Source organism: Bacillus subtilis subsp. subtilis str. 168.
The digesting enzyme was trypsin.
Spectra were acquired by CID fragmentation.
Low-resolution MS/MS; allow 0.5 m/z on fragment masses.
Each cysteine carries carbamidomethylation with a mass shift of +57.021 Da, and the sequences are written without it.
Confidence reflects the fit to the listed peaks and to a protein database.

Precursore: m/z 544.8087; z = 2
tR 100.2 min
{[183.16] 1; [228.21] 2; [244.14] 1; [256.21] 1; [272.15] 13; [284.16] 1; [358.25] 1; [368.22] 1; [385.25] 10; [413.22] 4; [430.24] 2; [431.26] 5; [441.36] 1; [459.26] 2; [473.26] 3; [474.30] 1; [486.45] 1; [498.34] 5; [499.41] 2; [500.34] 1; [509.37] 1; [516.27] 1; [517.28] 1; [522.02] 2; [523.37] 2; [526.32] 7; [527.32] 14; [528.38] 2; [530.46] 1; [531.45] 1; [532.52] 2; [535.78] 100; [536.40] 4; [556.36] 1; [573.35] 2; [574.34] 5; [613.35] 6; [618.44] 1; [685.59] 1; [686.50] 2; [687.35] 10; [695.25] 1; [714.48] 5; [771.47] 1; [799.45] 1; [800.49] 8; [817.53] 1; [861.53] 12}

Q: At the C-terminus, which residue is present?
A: Arginine, R.

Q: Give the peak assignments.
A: 272.15: y2 | 385.25: y3 | 431.26: y7^2 | 498.34: y4 | 499.41: y4 isotope | 535.78: prec-18^2 | 574.34: b5-17 | 613.35: y5 | 687.35: b6-17 | 714.48: y6 | 800.49: b7-17 | 861.53: y7

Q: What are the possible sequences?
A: QVFTDLLPR
Probability: 99%

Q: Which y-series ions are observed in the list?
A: y2, y3, y4, y5, y6 and y7.

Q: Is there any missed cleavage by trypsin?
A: There are none.